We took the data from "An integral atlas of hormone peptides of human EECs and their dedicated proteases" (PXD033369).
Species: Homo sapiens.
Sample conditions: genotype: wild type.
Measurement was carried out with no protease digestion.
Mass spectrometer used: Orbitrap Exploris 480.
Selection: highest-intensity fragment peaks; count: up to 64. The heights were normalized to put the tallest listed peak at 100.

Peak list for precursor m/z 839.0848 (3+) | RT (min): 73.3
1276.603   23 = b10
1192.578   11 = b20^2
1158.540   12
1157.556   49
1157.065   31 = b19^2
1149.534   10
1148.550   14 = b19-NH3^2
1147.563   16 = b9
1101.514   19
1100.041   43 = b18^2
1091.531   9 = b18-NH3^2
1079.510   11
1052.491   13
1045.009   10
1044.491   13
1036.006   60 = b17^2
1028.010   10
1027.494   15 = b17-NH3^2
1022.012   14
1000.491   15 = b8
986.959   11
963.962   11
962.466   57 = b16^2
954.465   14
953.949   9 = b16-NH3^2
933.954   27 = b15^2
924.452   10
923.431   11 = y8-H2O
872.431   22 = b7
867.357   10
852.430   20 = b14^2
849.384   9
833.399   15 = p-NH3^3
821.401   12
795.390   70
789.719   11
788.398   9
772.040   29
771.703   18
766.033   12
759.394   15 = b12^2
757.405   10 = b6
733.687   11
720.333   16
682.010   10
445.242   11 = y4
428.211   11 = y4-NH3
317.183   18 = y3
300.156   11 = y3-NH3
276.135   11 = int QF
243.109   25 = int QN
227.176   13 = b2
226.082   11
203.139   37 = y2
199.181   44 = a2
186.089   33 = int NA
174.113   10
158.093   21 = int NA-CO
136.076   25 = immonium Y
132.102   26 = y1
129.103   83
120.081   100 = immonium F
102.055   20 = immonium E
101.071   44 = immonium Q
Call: LIKQNC[Carbamidomethyl]DQFEKLGEYGFQNAL - near certain
Chemical formula: C112H171N29O35S | Monoisotopic mass: 2514.2213 Da | Explained intensity: 62% | Backbone bonds with an ion: 14 of 20 | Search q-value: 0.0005 | Source protein: Albumin (ALB, P02769) | Residues: 410-430 | Taxon: Bos taurus